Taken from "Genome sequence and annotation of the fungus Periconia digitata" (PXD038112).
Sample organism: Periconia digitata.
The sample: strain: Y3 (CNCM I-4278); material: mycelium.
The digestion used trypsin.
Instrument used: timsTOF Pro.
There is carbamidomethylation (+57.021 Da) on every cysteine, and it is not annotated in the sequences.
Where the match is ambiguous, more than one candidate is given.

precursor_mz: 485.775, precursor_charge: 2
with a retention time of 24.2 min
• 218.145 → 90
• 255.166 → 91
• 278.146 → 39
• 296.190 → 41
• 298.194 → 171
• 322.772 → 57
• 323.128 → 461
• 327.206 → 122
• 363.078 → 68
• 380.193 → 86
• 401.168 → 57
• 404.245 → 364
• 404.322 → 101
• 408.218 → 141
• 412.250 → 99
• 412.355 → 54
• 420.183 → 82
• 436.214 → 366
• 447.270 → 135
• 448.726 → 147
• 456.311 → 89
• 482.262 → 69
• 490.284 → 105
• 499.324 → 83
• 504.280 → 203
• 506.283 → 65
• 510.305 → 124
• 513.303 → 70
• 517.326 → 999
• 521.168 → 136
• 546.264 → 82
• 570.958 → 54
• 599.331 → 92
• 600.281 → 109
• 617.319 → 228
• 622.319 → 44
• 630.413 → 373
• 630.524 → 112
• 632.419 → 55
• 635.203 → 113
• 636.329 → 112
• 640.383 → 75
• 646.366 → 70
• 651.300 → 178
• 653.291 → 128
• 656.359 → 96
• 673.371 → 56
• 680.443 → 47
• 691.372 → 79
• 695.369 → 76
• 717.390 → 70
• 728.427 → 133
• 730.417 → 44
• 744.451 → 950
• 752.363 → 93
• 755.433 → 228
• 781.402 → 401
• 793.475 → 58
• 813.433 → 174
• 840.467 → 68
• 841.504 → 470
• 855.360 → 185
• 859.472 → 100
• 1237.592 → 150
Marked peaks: 218.145 -> y_2 +AK, 404.245 -> y_4 +SV, 517.326 -> y_5 +L, 630.413 -> y_6 +L, 744.451 -> y_7 +N, 841.504 -> y_8 +P, 412.250 -> y_8-H2O++, 323.128 -> b_3-H2O, 436.214 -> b_4-H2O, 636.329 -> b_6-H2O
Best match: EPNLLSVAK [very high]
Intensity explained: 43%
Backbone bonds with an ion: 6 of 8
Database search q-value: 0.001
Species: Periconia digitata
Neutral mass: 969.535 Da
Stretches of unproven order: S6-V7, A8-K9